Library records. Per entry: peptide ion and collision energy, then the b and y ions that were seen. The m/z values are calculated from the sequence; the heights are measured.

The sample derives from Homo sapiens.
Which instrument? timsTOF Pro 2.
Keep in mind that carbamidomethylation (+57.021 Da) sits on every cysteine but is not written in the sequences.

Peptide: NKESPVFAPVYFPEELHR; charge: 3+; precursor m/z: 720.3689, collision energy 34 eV
175.119=3557 y1;278.640=4050 b5²⁺;312.178=5952 y2;372.188=1411 b3;390.704=3435 y6²⁺;401.708=1350 b7²⁺;425.262=1472 y3;437.227=5093 b8²⁺;
459.220=2883 b4;464.238=5337 y7²⁺;485.753=613 b9²⁺;535.287=1288 b10²⁺;545.769=1902 y8²⁺;554.305=2576 y4;556.273=5215 b5;595.304=4417 y9²⁺;
616.819=1595 b11²⁺;643.830=2086 y10²⁺;655.341=859 b6;679.349=1288 y11²⁺;683.347=2332 y5;738.880=613 b13²⁺;780.400=10000 y6;802.409=3005 b7;
802.417=2883 y13²⁺;803.401=3252 b14²⁺;850.943=4294 y14²⁺;873.446=4907 b8;894.459=1656 y15²⁺;927.468=2883 y7;1069.568=2761 b10;1090.532=4602 y8;
1189.600=675 y9;1232.631=736 b11;1286.653=4111 y10;1357.690=2822 y11;1379.699=675 b12

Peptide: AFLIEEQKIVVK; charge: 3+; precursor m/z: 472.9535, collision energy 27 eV
246.181=2148 y2;345.250=3140 y3;458.334=826 y4;486.790=7109 y8²⁺;543.332=4546 y9²⁺;586.429=909 y5;599.874=10000 y10²⁺;714.487=3472 y6;
843.530=4875 y7;972.572=1736 y8;1085.656=909 y9

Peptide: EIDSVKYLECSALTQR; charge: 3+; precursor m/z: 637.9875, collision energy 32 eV
243.134=2773 b2;303.178=5884 y2;404.225=7227 y3;418.213=3865 b7²⁺;517.309=7144 y4;539.277=3445 b9²⁺;544.261=2354 b5;588.346=9326 y5;
675.378=10000 y6;684.851=3276 y11²⁺;777.901=2605 y13²⁺;835.409=5547 y7;835.414=9414 y14²⁺;835.420=6807 b7;964.452=924 y8;1077.536=5547 y9;
1077.546=2688 b9;1240.599=2101 y10;1395.646=1008 b12

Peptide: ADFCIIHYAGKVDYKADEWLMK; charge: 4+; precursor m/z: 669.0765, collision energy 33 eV
278.153=5186 y2;391.237=2964 y3;429.202=5063 b7²⁺;494.170=3579 b4;510.763=10000 y8²⁺;577.317=5557 y4;592.294=8521 y9²⁺;607.254=6543 b5;
649.808=3704 y10²⁺;688.345=1235 b12²⁺;699.342=8765 y11²⁺;706.359=6294 y5;821.386=5063 y6;892.423=1235 y7;908.951=1482 y15²⁺;977.480=6792 y16²⁺;
1020.518=2469 y8;1034.022=3086 y17²⁺;1048.991=1357 b18²⁺;1090.564=2964 y18²⁺;1298.609=1482 y10

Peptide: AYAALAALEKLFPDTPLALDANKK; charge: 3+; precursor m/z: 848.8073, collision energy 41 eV
235.108=833 b2;306.145=1818 b3;377.182=5908 b4;460.288=3789 y4;485.290=4697 y9²⁺;490.266=4243 b5;501.785=3484 b10²⁺;535.814=5229 y10²⁺;
558.327=985 b11²⁺;561.303=4016 b6;575.315=833 y5;632.340=985 b7;641.854=3635 y12²⁺;688.399=3484 y6;715.388=1895 y13²⁺;745.424=757 b8;
759.436=3181 y7;835.977=4546 y15²⁺;872.520=1742 y8;874.467=909 b9;957.041=2349 y17²⁺;969.573=1515 y9;985.554=2727 b19²⁺;992.559=10000 y18²⁺;
1028.078=2727 y19²⁺;1070.620=5000 y10;1078.586=2349 b21²⁺;1084.620=2046 y20²⁺;1115.646=757 b11;1155.657=5000 y22²⁺;1185.647=2803 y11;1262.714=3105 b12;
1282.700=2878 y12;1429.769=1818 y13;1542.853=2046 y14

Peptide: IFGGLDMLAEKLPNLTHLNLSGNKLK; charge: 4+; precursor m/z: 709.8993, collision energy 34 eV
261.160=2600 b2;318.181=2400 b3;375.203=3501 b4;502.335=5000 y4;559.356=3701 y5;562.333=3999 y10²⁺;588.310=1000 b11²⁺;603.314=2100 b6;
612.857=2400 y11²⁺;646.388=4099 y6;669.399=6001 y12²⁺;693.378=5601 b13²⁺;726.420=3501 y13²⁺;734.354=2000 b7;750.400=2200 b14²⁺;774.946=10000 y14²⁺;
831.489=6001 y15²⁺;847.438=4500 b8;873.515=1100 y8;895.536=4500 y16²⁺;960.057=3501 y17²⁺;986.599=1000 y9;995.576=4700 y18²⁺;1052.118=2700 y19²⁺;
1117.638=3999 y20²⁺;1123.658=3899 y10;1175.152=6099 y21²⁺;1175.613=2500 b11;1224.706=2300 y11;1260.204=1000 y23²⁺;1548.886=4800 y14

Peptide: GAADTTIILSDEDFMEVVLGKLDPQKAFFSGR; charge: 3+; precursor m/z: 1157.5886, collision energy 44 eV
200.103=6221 b3;416.178=7075 b5;517.225=3049 b6;519.280=1219 y9²⁺;613.309=4268 y5;630.309=1342 b7;743.393=6221 b8;812.441=7441 y7;
856.477=4878 b9;943.509=1219 b10;1037.553=4512 y9;1058.536=5244 b11;1085.080=1219 y19²⁺;1142.593=6709 y20²⁺;1152.580=1342 y10;1207.115=6831 y21²⁺;
1217.607=3901 b23²⁺;1264.628=2561 y22²⁺;1266.133=2561 b24²⁺;1302.606=2439 b13;1308.144=10000 y23²⁺;1364.686=6587 y24²⁺;1421.228=1219 y25²⁺;1477.770=1342 y26²⁺;
1528.294=1464 y27²⁺;1580.715=3171 b15

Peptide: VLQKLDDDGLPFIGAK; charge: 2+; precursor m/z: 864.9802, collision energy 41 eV
275.171=10000 y3;341.218=5928 b3;388.255=4692 y4;535.324=9014 y5;582.397=3086 b5;632.377=1357 y6;802.482=6665 y8;812.451=1235 b7;
917.509=1235 y9;927.478=7158 b8;1097.584=2593 b10;1147.563=4939 y11;1260.647=4075 y12;1388.742=3086 y13

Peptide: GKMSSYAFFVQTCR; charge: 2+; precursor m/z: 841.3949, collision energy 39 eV
317.164=9600 b3;335.150=3467 y2;404.196=5332 b4;436.197=3066 y3;491.228=5732 b5;564.256=9331 y4;654.292=7334 b6;663.324=10000 y5;
725.329=4268 b7;810.393=8667 y6;872.397=5732 b8;957.461=7998 y7;1019.466=5332 b9;1028.498=6265 y8;1118.534=7202 b10;1191.562=1333 y9;
1246.593=6934 b11;1278.594=9468 y10;1347.640=1733 b12;1365.626=4399 y11;1496.666=2800 y12

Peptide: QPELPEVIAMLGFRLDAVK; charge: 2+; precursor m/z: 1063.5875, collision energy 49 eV
468.245=9258 b4;793.409=4075 b7;905.520=8149 y8;1333.766=10000 y12;1658.930=4075 y15

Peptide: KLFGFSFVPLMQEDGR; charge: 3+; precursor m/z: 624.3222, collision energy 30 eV
347.167=8213 y3;473.227=8394 y8²⁺;476.210=2142 y4;593.345=4465 b5;604.269=1964 y5;680.377=6787 b6;735.309=8931 y6;827.445=3928 b7;
848.393=1964 y7;926.513=10000 b8;945.446=5181 y8;1044.514=1786 y9;1136.650=6431 b10

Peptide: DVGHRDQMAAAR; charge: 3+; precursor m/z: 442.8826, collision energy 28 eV
246.156=1169 y2;317.193=2727 y3;340.659=1039 b6²⁺;381.682=2078 y7²⁺;388.230=4934 y4;404.688=952 b7²⁺;459.732=2338 y8²⁺;505.727=1862 b9²⁺;
519.271=2208 y5;528.262=433 y9²⁺;556.773=10000 y10²⁺;565.284=433 b5;606.307=1948 y11²⁺;647.329=3118 y6;680.311=1818 b6;762.356=3333 y7;
918.457=909 y8

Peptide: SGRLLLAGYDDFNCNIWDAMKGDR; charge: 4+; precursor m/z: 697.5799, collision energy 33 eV
301.162=2612 b3;303.655=6719 y5²⁺;347.167=1940 y3;384.740=3582 b8²⁺;475.262=1642 y4;489.727=970 y8²⁺;527.330=4104 b5;546.269=2686 y9²⁺;
603.290=1865 y10²⁺;606.303=821 y5;640.414=4702 b6;677.340=3284 y6;683.306=2090 y11²⁺;711.451=10000 b7;740.327=2910 y12²⁺;768.473=4402 b8;
792.367=3730 y7;871.375=4180 y14²⁺;928.888=2239 y15²⁺;931.536=2015 b9;978.446=3806 y8;1038.931=4329 y17²⁺;1046.563=2388 b10;1161.590=746 b11;
1205.573=895 y10;1479.647=821 y12

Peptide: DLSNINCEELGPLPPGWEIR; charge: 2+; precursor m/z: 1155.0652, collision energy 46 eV
417.246=2203 y3;430.193=3728 b4;543.277=2881 b5;657.320=3645 b6;757.399=3052 y6;817.351=5000 b7;854.452=10000 y7;946.393=3728 b8;
1064.589=2881 y9;1075.436=4492 b9;1121.610=3135 y10;1188.520=2288 b10;1234.694=847 y11;1245.542=1017 b11;1363.737=932 y12;1455.678=1102 b13;
1552.731=4915 b14